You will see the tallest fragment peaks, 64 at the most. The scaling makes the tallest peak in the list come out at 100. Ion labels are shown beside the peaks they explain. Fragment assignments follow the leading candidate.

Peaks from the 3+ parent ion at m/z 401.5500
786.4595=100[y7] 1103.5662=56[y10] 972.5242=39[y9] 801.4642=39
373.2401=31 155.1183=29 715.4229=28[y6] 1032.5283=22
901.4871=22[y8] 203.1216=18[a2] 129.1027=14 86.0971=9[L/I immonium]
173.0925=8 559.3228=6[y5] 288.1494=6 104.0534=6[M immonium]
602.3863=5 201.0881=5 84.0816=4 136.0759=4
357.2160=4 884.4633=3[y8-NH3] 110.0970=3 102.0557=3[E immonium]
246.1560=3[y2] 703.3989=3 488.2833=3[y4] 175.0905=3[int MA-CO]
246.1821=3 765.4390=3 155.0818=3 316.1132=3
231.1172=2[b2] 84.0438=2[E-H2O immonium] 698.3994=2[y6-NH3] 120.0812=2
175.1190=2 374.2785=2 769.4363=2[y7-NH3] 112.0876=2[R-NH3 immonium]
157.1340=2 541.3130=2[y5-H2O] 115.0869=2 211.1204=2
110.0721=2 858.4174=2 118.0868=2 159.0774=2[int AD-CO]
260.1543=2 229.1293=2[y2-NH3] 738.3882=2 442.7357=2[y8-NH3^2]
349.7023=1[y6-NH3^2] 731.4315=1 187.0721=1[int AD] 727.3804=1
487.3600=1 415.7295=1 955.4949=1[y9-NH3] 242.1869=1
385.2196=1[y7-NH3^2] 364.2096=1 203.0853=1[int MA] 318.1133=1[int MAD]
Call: VMADARALERA
Estimated confidence: very high
Other candidates: none in contention
Formula: C49H87N17O16S
Calculated monoisotopic mass: 1201.6237 Da
Error: +3.7 ppm
Explained intensity: 60%
Cleavages seen: 8 of 10
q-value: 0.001
Protein: Nuclear receptor corepressor 2 (NCOR2, Q9Y618)
Organism: Homo sapiens

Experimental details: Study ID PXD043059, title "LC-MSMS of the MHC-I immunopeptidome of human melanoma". The sample analysed here came from Homo sapiens. Sample details: extract: MHC class I immunoprecipitated peptides. The peptides were measured without protease digestion. Data were collected on orbitrap.